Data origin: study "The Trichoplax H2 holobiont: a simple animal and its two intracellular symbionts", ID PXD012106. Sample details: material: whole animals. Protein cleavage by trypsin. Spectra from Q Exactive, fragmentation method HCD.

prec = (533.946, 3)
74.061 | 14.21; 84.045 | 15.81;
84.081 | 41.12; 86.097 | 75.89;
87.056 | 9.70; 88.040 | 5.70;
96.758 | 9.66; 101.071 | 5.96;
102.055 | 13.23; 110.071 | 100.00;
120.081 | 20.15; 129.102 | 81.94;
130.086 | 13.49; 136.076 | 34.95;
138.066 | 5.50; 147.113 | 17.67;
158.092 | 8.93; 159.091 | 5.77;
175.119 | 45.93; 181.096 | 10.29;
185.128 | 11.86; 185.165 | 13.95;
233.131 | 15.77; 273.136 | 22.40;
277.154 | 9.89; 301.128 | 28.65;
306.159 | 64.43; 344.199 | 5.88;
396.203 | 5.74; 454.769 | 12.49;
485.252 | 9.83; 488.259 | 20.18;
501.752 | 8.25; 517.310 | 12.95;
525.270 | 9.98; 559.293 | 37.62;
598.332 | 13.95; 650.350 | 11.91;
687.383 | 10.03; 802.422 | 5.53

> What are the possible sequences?
HYLALAEDKANQAR (prob. 99%)

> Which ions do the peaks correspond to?
imm E-H2O 84.045 | imm K-NH3 84.081 | imm L/I 86.097 | imm N 87.056 | imm D 88.040 | imm Q 101.071 | imm E 102.055 | imm H 110.071 | imm Y 136.076 | y(1)-NH3 158.092 | y(1) 175.119 | int(LA) 185.128 | a(2) 273.136 | int(YL) 277.154 | b(2) 301.128 | y(6)++ 344.199 | b(3)-H2O 396.203 | b(4) 485.252 | y(4) 488.259 | y(9)++ 501.752 | y(5) 559.293 | b(5) 598.332 | y(12)++ 650.350 | y(6) 687.383 | y(7) 802.422

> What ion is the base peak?
m/z 110.071 is identified as imm H, representing the immonium ion of histidine.

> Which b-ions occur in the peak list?
b2, b4 and b5.

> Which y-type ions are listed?
y1, y4, y5, y6, y7, y9 and y12.

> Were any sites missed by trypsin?
Number missed: 1, directly after K9.